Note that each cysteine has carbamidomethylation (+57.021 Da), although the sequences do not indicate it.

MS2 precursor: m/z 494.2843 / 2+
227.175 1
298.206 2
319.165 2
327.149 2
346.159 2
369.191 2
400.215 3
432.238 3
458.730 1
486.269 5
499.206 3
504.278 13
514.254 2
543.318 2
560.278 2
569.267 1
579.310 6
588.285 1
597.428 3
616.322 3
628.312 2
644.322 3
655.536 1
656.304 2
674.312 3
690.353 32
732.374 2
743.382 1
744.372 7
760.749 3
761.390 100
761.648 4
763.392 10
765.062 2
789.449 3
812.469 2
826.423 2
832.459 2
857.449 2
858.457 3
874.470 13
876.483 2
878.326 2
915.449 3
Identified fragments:
  504.278 y4
  690.353 y5
  761.390 y6
  874.470 y7
  227.175 b2
  298.206 b3
  400.215 y3-NH3
  486.269 y4-H2O
  743.382 y6-H2O
  744.372 y6-NH3
  857.449 y7-NH3
Best candidate: IIAWSLER
Confidence: confident
Next best: none
Mods: none; Calculated monoisotopic mass: 986.5549 Da; Explained intensity: 68%; Backbone bonds with an ion: 4 of 7; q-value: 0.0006; Measured neutral mass: 986.554 Da; Order taken from the database: S5-R8

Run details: The proteins had been digested by trypsin. Instrument | timsTOF Pro.